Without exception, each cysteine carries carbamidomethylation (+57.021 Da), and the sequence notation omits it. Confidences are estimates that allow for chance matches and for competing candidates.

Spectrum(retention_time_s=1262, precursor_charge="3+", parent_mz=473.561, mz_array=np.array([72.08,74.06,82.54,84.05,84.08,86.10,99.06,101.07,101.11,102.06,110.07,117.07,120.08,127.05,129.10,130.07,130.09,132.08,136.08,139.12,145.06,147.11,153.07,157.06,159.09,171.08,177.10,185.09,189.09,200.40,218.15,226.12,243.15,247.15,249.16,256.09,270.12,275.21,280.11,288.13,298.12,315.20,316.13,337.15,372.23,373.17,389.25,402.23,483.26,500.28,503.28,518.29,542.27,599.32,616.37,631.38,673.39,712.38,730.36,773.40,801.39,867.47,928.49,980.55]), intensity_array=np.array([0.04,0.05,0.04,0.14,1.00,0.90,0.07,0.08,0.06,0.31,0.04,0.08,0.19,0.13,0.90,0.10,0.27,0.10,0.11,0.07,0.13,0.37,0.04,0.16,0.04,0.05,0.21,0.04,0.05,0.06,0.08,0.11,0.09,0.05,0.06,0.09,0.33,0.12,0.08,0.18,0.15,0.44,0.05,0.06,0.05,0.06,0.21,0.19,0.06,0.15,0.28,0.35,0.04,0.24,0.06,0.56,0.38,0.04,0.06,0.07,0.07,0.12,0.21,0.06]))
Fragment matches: y1 (147.11), y1++ (74.06), y5 (542.27), y7 (712.38), y1-H2O (129.10), y1-NH3 (130.09), b3-NH3 (316.13), a2 (177.10), immonium V (72.08), immonium Q-NH3 (84.05), immonium K-NH3 (84.08), immonium Q (101.07), immonium K (101.11), immonium H (110.07), immonium F (120.08)
Match: GFQTDGTAVNHSGK, 60%
Measured neutral mass: 1417.661 Da
Probable second peptide in the scan: GSEGLTSPAK (2+, m/z 473.75): b2 (145.06), y2 (218.15), y3 (315.20), y4 (402.23), y5 (503.28), y6 (616.37), y7 (673.39)

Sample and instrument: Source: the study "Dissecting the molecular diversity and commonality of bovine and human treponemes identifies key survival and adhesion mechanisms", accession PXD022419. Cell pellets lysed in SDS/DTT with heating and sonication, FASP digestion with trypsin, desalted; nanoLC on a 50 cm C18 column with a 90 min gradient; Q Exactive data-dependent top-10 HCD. Recorded for this sample: organism: Treponema phagedenis; material: cell pellet. The protein sample was treated with trypsin for digestion. Instrument used: Q Exactive.